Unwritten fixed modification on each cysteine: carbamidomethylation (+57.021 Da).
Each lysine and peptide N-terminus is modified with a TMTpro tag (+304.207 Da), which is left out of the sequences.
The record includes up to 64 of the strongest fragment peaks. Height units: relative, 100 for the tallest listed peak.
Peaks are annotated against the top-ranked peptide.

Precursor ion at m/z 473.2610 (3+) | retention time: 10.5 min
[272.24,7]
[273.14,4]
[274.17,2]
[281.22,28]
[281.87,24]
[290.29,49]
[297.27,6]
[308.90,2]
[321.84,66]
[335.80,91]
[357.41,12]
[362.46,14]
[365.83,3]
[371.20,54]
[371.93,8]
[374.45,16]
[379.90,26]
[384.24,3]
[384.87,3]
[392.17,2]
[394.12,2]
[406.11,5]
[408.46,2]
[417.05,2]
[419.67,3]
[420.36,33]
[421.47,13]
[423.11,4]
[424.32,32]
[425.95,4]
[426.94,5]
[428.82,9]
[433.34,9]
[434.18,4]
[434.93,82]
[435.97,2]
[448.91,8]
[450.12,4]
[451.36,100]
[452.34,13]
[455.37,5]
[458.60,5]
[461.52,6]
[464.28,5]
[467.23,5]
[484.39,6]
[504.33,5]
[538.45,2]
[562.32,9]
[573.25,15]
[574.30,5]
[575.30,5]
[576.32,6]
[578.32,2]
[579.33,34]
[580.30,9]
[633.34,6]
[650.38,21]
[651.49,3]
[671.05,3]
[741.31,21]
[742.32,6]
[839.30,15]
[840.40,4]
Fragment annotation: 451.36 = y1 +K, 579.33 = y2 +Q, 290.29 = y2^2+, 650.38 = y3 +A, 374.45 = y4^2+ +P, 362.46 = b1 +G, 504.33 = b3 +AA, 839.30 = b6 +S[+79.9663]PA, 420.36 = b6^2+, 562.32 = y2-NH3, 573.25 = b4-H3PO4, 335.80 = b5-H3PO4^2+, 741.31 = b6-H3PO4, 371.20 = b6-H3PO4^2+, 433.34 = b2 or y1-H2O, 452.34 = y1 iso1, 574.30 = b4-H3PO4 iso1, 580.30 = y2 iso1, 651.49 = y3 iso1, 742.32 = b6-H3PO4 iso1, 840.40 = b6 iso1
Best hit: GAAS[+79.9663]PAQK
Confidence: near certain, 99%
Not ruled out: none close
Calculated mass: 1416.7623 Da
Bond coverage: 6 of 7
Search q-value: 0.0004
Protein match: Microtubule-associated protein tau (Mapt, P10637)
Residues: 448-455
Measured neutral mass: 1416.761 Da
Residues whose order the peaks leave open: none

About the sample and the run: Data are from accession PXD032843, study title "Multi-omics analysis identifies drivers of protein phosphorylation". Sampled organism(s): Mus musculus. Proteins were proteolysed with trypsin. Fragmentation was carried out by CID. The fragment scans are low resolution (about ±0.5 m/z).